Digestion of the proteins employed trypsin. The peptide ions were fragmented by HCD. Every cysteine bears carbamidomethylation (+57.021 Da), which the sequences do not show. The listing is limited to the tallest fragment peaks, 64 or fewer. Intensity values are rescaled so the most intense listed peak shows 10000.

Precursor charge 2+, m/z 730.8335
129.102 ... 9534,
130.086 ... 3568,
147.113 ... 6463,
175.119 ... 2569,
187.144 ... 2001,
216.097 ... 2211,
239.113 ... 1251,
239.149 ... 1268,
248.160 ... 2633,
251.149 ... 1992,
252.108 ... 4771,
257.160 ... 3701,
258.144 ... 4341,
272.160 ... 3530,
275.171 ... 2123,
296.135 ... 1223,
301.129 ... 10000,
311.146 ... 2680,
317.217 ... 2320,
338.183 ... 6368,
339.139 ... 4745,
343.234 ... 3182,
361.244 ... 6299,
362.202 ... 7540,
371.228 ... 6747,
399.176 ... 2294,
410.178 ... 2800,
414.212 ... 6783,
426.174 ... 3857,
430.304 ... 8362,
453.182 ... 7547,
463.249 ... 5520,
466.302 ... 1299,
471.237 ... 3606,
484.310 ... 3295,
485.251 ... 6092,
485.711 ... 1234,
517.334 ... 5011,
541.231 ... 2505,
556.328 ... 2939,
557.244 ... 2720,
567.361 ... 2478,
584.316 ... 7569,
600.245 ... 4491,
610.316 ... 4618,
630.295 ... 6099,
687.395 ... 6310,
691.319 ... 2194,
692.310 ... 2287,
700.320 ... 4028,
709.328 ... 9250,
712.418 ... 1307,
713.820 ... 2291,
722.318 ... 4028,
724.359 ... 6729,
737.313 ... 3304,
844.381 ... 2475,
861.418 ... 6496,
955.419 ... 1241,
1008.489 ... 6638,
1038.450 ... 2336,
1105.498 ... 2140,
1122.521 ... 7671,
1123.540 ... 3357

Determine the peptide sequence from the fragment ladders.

Precursor: m/z 730.8335; charge: 2+; neutral mass: 1459.652 Da.

With water plus a proton (19.018) as the starting point, the y ladder from the C-terminus reads:
y1 147.113: +128.095 = K
y2 275.171: +128.058 = Q
y3 362.202: +87.031 = S
y4 463.249: +101.047 = T
y5 610.316: +147.067 = F
y6 724.359: +114.043 = N
y7 861.418: +137.059 = H
y8 1008.489: +147.071 = F
y9 1122.521: +114.032 = N
Spacing between the final y ion and MH+: 338.14 = an unread stretch

From the N-terminus, the b series, with one proton (1.007) as its origin:
b? 339.139: +338.132 = an unread stretch
b? 453.182: +114.043 = N
b? 600.245: +147.063 = F
b? 737.313: +137.068 = H

Combined: <gap 338.132>NFHNFTSQK. These steps give only the mass of each gap.

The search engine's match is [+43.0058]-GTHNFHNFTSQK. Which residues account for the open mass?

The gap of 338.132 is [+43.0058]-GTH, calculated 338.134.
Total: 1459.659 Da calculated, 1459.652 Da from the precursor.

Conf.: firm
Fragment matches: 129.102 -> y1-H2O, 130.086 -> y1-NH3, 147.113 -> y1, 257.160 -> y2-H2O, 258.144 -> y2-NH3, 275.171 -> y2, 311.146 -> a3, 339.139 -> b3, 362.202 -> y3, 399.176 -> internal-HNF, 426.174 -> b7++, 453.182 -> b4, 463.249 -> y4, 541.231 -> b9-H2O++, 600.245 -> b5, 610.316 -> y5, 630.295 -> y10++, 722.318 -> precursor-NH3++, 724.359 -> y6, 737.313 -> b6, 844.381 -> y7-NH3, 861.418 -> y7, 1008.489 -> y8, 1105.498 -> y9-NH3, 1122.521 -> y9